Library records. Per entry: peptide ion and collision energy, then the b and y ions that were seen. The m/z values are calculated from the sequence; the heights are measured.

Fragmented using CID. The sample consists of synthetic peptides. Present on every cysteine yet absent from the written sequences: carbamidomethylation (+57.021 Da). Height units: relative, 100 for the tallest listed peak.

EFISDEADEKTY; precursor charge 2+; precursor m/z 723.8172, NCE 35
  277.118 / 19 <b2>
  283.129 / 40 <y2>
  390.202 / 12 <b3>
  411.224 / 39 <y3>
  428.190 / 1 <y7++>
  477.234 / 4 <b4>
  485.704 / 1 <y8++>
  529.220 / 4 <y9++>
  540.266 / 27 <y4>
  582.756 / 11 <b10++>
  585.762 / 24 <y10++>
  592.261 / 10 <b5>
  633.280 / 93 <b11++>
  655.293 / 43 <y5>
  659.296 / 3 <y11++>
  792.341 / 14 <b7>
  855.373 / 32 <y7>
  907.368 / 20 <b8>
  970.400 / 31 <y8>
  1036.411 / 38 <b9>
  1057.432 / 100 <y9>
  1164.505 / 78 <b10>
  1170.516 / 35 <y10>
  1265.553 / 33 <b11>

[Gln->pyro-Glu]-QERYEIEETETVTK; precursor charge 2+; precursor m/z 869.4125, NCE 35
  248.160 / 7 <y2>
  347.229 / 11 <y3>
  397.183 / 11 <b3>
  404.208 / 1 <y7++>
  448.277 / 31 <y4>
  466.211 / 3 <b7++>
  525.272 / 2 <y9++>
  530.733 / 6 <b8++>
  560.246 / 11 <b4>
  577.319 / 5 <y5>
  581.257 / 14 <b9++>
  589.793 / 4 <y10++>
  645.778 / 4 <b10++>
  671.325 / 8 <y11++>
  678.367 / 68 <y6>
  689.289 / 60 <b5>
  696.302 / 14 <b11++>
  745.836 / 3 <b12++>
  749.375 / 25 <y12++>
  796.360 / 34 <b13++>
  802.373 / 76 <b6>
  807.409 / 45 <y7>
  813.896 / 3 <y13++>
  931.416 / 73 <b7>
  936.452 / 24 <y8>
  1049.536 / 34 <y9>
  1060.458 / 99 <b8>
  1161.506 / 33 <b9>
  1178.579 / 10 <y10>
  1290.548 / 92 <b10>
  1341.642 / 11 <y11>
  1391.596 / 42 <b11>
  1490.665 / 100 <b12>
  1591.712 / 30 <b13>

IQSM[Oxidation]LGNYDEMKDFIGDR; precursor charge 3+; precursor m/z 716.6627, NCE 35
  242.150 / 4 <b2>
  460.251 / 1 <y4>
  491.245 / 2 <y8++>
  589.301 / 2 <b5>
  607.320 / 3 <y5>
  613.280 / 2 <y10++>
  694.811 / 2 <y11++>
  722.347 / 2 <y6>
  751.833 / 2 <y12++>
  780.343 / 17 <y13++>
  836.885 / 11 <y14++>
  910.403 / 10 <y15++>
  923.429 / 3 <b8>
  953.919 / 100 <y16++>
  987.435 / 2 <b17++>
  1017.948 / 1 <y17++>

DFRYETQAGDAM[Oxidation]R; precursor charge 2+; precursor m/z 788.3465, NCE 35
  393.191 / 9 <y3>
  711.310 / 4 <b5>
  730.833 / 100 <y12++>
  865.383 / 4 <y8>
  1068.474 / 4 <b9>
  1183.501 / 20 <b10>

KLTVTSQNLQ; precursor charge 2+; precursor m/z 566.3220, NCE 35
  242.186 / 4 <b2>
  260.160 / 10 <y2>
  343.234 / 7 <b3>
  374.203 / 7 <y3>
  436.745 / 6 <b8++>
  442.302 / 38 <b4>
  493.287 / 20 <b9++>
  502.262 / 10 <y4>
  543.350 / 30 <b5>
  589.294 / 17 <y5>
  630.382 / 8 <b6>
  690.342 / 36 <y6>
  758.441 / 15 <b7>
  789.410 / 11 <y7>
  872.484 / 22 <b8>
  890.458 / 7 <y8>
  985.568 / 100 <b9>

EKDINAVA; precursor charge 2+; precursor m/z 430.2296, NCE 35
  189.123 / 9 <y2>
  243.632 / 2 <b4++>
  258.145 / 1 <b2>
  260.160 / 3 <y3>
  336.172 / 6 <b6++>
  365.708 / 1 <y7++>
  373.172 / 2 <b3>
  374.203 / 8 <y4>
  385.706 / 100 <b7++>
  486.256 / 4 <b4>
  487.287 / 2 <y5>
  600.299 / 4 <b5>
  602.314 / 2 <y6>
  671.336 / 18 <b6>
  770.404 / 11 <b7>

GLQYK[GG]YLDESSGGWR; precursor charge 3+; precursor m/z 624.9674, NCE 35
  281.640 / 3 <y5++>
  299.171 / 20 <b3>
  325.156 / 4 <y6++>
  361.198 / 7 <y2>
  389.678 / 6 <y7++>
  418.220 / 26 <y3>
  434.222 / 7 <b6++>
  447.191 / 22 <y8++>
  462.235 / 14 <b4>
  475.241 / 93 <y4>
  490.764 / 20 <b7++>
  503.733 / 15 <y9++>
  548.277 / 38 <b8++>
  562.273 / 100 <y5>
  585.265 / 39 <y10++>
  612.798 / 3 <b9++>
  649.305 / 60 <y6>
  656.314 / 44 <b10++>
  699.830 / 47 <b11++>
  704.373 / 37 <b5>
  706.334 / 24 <y11++>
  728.341 / 15 <b12++>
  756.852 / 5 <b13++>
  778.348 / 36 <y7>
  787.865 / 85 <y12++>
  849.892 / 5 <b14++>
  851.895 / 70 <y13++>
  867.436 / 18 <b6>
  893.375 / 38 <y8>
  908.437 / 2 <y14++>
  980.520 / 20 <b7>
  1006.459 / 4 <y9>
  1095.547 / 6 <b8>
  1169.522 / 1 <y10>
  1224.589 / 3 <b9>

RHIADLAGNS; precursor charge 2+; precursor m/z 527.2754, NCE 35
  220.093 / 4 <y2>
  277.114 / 6 <y3>
  294.167 / 9 <b2>
  297.161 / 3 <b5++>
  348.151 / 11 <y4>
  353.703 / 10 <b6++>
  389.222 / 20 <b7++>
  407.251 / 18 <b3>
  417.733 / 13 <b8++>
  449.225 / 12 <y9++>
  461.235 / 29 <y5>
  474.754 / 100 <b9++>
  478.288 / 34 <b4>
  576.262 / 8 <y6>
  593.315 / 19 <b5>
  647.299 / 8 <y7>
  706.399 / 31 <b6>
  760.384 / 7 <y8>
  777.437 / 51 <b7>
  834.458 / 24 <b8>
  897.442 / 1 <y9>